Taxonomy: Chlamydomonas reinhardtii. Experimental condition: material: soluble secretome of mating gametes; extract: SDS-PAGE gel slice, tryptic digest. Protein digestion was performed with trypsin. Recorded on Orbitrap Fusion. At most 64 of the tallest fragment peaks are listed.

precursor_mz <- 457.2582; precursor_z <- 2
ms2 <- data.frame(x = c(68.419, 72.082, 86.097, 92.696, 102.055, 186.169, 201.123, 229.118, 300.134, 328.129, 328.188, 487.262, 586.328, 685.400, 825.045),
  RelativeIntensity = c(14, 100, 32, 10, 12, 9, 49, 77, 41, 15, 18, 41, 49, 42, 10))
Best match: VEVVGPTGR (confidence 90%)
Share of listed intensity explained: 75% | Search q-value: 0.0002 | Protein: Uncharacterized protein (CHLRE_16g683300v5, A0A2K3CUW9) | Position in protein: 121-129 | Protein's organism: Chlamydomonas reinhardtii | Residues the ladder does not order: V1-E2, G5-R9
Fragment ions: imm(V) at 72.08 | imm(E) at 102.06 | a2 at 201.12 | b2 at 229.12 | b3 at 328.19 | y5 at 487.26 | y6 at 586.33 | y7 at 685.40